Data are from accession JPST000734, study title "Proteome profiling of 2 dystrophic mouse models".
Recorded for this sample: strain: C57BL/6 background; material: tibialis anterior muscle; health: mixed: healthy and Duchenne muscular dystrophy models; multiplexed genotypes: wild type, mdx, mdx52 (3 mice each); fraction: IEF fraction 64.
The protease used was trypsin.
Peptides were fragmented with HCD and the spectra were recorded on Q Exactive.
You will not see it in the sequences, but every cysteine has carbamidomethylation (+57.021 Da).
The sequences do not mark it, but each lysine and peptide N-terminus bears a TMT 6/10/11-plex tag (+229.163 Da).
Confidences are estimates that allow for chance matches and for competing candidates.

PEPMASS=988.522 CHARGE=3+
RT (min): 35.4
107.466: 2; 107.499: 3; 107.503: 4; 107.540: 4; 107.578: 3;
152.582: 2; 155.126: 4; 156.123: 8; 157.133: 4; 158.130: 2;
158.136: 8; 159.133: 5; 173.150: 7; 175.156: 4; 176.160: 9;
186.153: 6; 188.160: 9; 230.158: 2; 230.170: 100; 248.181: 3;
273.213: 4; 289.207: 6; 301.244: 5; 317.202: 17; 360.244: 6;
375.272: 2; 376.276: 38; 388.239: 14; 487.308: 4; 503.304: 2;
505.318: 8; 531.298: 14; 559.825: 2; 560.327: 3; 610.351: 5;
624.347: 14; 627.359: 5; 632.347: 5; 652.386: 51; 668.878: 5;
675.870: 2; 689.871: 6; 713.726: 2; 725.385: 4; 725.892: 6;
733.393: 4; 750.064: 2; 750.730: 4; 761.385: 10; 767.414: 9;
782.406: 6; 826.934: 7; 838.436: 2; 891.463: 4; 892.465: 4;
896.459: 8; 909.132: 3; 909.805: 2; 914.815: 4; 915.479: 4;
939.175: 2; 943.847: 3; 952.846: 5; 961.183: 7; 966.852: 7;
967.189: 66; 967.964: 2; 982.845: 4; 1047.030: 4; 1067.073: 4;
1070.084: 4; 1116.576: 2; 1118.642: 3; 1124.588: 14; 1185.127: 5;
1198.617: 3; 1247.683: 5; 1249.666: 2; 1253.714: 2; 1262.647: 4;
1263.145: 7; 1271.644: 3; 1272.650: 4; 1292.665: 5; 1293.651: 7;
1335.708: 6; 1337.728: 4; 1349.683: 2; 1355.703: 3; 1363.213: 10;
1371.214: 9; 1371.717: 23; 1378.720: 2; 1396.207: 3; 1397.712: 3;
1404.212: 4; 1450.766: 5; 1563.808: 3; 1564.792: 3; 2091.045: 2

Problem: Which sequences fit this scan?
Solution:
  SAE[Methyl]TEKEMANM[Oxidation]KEDFEK | 90%

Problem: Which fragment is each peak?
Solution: whole tag at 230.17, a1 at 289.21, b1 at 317.20, a2 at 360.24, y1 at 376.28, b2 at 388.24, y2-H2O at 487.31, a3 at 503.30, y2 at 505.32, b3 at 531.30, b6^2+ at 559.83, b7^2+ at 624.35, y6^2+ at 627.36, b4 at 632.35, y3 at 652.39, b8^2+ at 689.87, b9^2+ at 725.39, b9^2+ M+1 at 725.89, a5 at 733.39, b5 at 761.39, y4 at 767.41, b10^2+ at 782.41, y5 at 896.46, precursor-CH4SO^3+ at 967.19, precursor-NH3^3+ at 982.85, b6 at 1118.64, b7 at 1247.68, y6 at 1253.71, b8 at 1378.72, b10 at 1563.81

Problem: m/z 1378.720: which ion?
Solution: That peak, m/z 1378.720, is b8: the first 8 residues (SAETEKEM), charge 1+.

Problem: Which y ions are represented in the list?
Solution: y1, y2, y3, y4, y5 and y6.

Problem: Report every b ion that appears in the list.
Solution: b1, b2, b3, b4, b5, b6, b7, b8, b9 and b10.

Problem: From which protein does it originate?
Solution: Myosin-4 (Myh4, Q5SX39), residues 846 to 862.